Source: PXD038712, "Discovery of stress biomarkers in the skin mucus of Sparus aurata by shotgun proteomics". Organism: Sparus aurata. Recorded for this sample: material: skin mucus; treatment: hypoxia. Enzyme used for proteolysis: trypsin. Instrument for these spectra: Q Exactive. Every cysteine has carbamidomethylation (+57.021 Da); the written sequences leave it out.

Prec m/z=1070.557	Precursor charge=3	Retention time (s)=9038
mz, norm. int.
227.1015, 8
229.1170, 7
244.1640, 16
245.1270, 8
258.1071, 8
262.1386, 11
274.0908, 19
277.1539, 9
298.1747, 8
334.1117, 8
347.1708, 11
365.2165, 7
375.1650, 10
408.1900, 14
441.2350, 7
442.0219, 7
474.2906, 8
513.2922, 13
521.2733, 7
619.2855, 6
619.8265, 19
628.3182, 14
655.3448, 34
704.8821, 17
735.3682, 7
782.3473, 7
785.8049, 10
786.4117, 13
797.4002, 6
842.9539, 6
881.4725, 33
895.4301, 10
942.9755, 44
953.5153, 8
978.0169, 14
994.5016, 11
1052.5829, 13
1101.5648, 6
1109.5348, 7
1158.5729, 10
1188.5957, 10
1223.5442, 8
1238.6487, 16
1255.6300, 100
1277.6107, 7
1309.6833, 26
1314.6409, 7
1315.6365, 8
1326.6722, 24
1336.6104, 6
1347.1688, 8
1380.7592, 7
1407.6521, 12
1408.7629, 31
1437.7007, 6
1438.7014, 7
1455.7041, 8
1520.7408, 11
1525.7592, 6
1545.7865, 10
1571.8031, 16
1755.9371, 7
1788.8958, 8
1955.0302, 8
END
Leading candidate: RLGWPLTEVGEAVYLAQAPGGYPFYLVDK
How sure: firm, 99%
Other candidates: n/a
Modified residues: none | Molecular formula: C153H225N35O41 | Share of listed intensity explained: 67% | Backbone bonds with an ion: 16 of 28 | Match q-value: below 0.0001 | Species: Sparus aurata
Annotation:
| m/z | ion |
|---|---|
| 262.1386 | y2 |
| 474.2906 | y4 |
| 881.4725 | y7 |
| 441.2350 | y7^2 |
| 1101.5648 | y9 |
| 1158.5729 | y10 |
| 1255.6300 | y11 |
| 628.3182 | y11^2 |
| 1326.6722 | y12 |
| 1525.7592 | y14 |
| 513.2922 | b4 |
| 953.5153 | b8 |
| 1052.5829 | b9 |
| 1238.6487 | b11 |
| 619.8265 | b11^2 |
| 1309.6833 | b12 |
| 655.3448 | b12^2 |
| 1408.7629 | b13 |
| 704.8821 | b13^2 |
| 1571.8031 | b14 |
| 786.4117 | b14^2 |
| 842.9539 | b15^2 |
| 1755.9371 | b16 |
| 1955.0302 | b18 |
| 978.0169 | b18^2 |
| 1437.7007 | y13-NH3 |
| 1380.7592 | a13 |
| 229.1170 | internal EV |
| 245.1270 | internal PF |
| 258.1071 | internal GEA |
| 277.1539 | internal YL |
| 375.1650 | internal PGGY |
| 408.1900 | internal YPF |
| 521.2733 | internal PFYL |
| 619.2855 | internal PGGYPF |
| 735.3682 | internal PFYLVD |
| 1438.7014 | y13-NH3 iso1 |